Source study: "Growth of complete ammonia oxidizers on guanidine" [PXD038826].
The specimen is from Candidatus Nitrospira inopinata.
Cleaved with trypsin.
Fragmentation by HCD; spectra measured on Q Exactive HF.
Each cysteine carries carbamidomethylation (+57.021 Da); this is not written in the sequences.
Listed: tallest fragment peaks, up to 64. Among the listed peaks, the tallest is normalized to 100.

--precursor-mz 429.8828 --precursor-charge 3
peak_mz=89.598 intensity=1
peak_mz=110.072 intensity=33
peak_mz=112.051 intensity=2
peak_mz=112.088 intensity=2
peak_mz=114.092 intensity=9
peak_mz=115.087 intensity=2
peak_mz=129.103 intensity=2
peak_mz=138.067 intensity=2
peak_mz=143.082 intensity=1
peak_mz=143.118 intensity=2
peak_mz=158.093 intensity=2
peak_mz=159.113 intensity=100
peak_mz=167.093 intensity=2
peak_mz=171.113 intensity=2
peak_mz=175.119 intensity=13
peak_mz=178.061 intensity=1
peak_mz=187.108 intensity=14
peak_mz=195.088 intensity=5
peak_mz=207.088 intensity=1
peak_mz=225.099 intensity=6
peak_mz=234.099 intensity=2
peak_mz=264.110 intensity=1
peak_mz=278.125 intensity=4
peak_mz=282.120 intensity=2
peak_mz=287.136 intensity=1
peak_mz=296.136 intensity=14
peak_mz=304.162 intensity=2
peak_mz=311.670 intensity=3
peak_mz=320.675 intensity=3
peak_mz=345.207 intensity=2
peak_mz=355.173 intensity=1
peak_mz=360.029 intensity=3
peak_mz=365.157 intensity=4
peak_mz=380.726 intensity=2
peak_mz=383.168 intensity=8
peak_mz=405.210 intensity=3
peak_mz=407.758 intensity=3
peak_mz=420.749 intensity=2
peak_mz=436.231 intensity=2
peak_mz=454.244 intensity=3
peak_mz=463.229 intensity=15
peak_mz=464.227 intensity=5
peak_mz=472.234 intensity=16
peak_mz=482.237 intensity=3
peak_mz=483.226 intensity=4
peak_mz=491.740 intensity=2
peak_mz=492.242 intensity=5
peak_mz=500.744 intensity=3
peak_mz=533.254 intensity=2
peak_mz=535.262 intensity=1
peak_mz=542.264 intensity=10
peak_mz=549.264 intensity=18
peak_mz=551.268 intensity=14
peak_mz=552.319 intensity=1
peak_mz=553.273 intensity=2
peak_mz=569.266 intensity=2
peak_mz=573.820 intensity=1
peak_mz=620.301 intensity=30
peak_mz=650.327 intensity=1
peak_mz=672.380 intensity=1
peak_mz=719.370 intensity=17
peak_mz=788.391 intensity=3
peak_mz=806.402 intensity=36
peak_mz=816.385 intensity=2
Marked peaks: a2 = 159.11 | y8 = 806.40 | immonium H = 110.07 | y6 = 620.30 | y5 = 549.26 | y7 = 719.37 | y9^2 = 472.23 | y9-H2O^2 = 463.23 | b2 = 187.11 | TGH internal = 296.14 | y11^2 = 551.27 | y1 = 175.12 | y11-H2O^2 = 542.26 | TGHS internal = 383.17 | HS internal = 225.10 | GH internal = 195.09 | b5-H2O = 464.23 | y4 = 492.24 | TGH-H2O internal = 278.13 | y3 = 405.21 | y8-H2O = 788.39 | b5 = 482.24 | y10^2 = 500.74 | a5 = 454.24 | y2 = 304.16 | VA-CO internal = 143.12 | immonium R-NH3 = 112.09 | VA internal = 171.11 | GH-CO internal = 167.09 | y10-H2O^2 = 491.74 | b6 = 569.27 | GHS internal = 282.12 | y1-NH3 = 158.09 | b7-H2O = 650.33 | GHS-H2O internal = 264.11 | HS-H2O internal = 207.09 | y2-NH3 = 287.14
First choice: SVTGHSVAGSTER [0.99]
Modified residues: none
Elemental formula: C51H86N18O21
Error: +3.9 ppm
Matched intensity: 87%
Bonds covered: 11 of 12
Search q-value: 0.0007
Taxon: Candidatus Nitrospira
Precursor neutral mass: 1286.627 Da
Order not fixed by the main ion series: S1-V2